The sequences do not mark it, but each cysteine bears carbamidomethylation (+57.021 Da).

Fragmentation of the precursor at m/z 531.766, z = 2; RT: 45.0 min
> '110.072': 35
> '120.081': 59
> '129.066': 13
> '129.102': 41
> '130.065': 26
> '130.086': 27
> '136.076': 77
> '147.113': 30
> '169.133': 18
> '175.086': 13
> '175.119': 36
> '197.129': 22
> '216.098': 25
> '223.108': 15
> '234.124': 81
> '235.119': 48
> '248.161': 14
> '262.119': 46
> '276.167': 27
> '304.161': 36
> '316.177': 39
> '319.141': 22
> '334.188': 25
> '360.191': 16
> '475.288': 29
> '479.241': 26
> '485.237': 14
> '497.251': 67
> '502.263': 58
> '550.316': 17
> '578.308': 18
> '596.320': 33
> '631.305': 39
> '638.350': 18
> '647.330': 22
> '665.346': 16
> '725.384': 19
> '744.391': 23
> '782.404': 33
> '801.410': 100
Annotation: y1 +R (175.119) | y2 +T (276.167) | y4 +PE (502.263) | y5 +E (631.305) | y6 +I (744.391) | y7 +G (801.410) | b2 +NF (262.119) | b3 +G (319.141) | y4-NH3 (485.237) | a2 (234.124) | imm. F (120.081)
Rank 1: NFGIEPETR
Match confidence: 0.99
Lower-ranked matches: none
Theoretical neutral mass: 1061.5142 Da; Backbone bonds with an ion: 6 of 8; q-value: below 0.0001; Protein: Pentatricopeptide repeat-containing protein At3g06430, chloroplastic (EMB2750, Q9SQU6)
Probable second peptide in the scan: HPVYVSQGSYTNIK/3 at m/z 531.61, with y1 (147.113) | b2 (235.119) | b3 (334.188) | y4 (475.288) | b4 (497.251) | b5 (596.320) | y5 (638.350) | y6 (725.384) | y7 (782.404)

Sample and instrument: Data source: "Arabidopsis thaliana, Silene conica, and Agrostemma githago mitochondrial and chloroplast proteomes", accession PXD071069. Experimental condition: organism: Arabidopsis thaliana; strain: Col-0; material: purified chloroplasts from rosette leaves; time: about 9 weeks after sowing; medium: potting mix, short day (10 h light); extract: PreOmics iST lysis, S-trap tryptic digest. Protein cleavage by trypsin. Mass spectrometer Q Exactive HF, fragmentation HCD.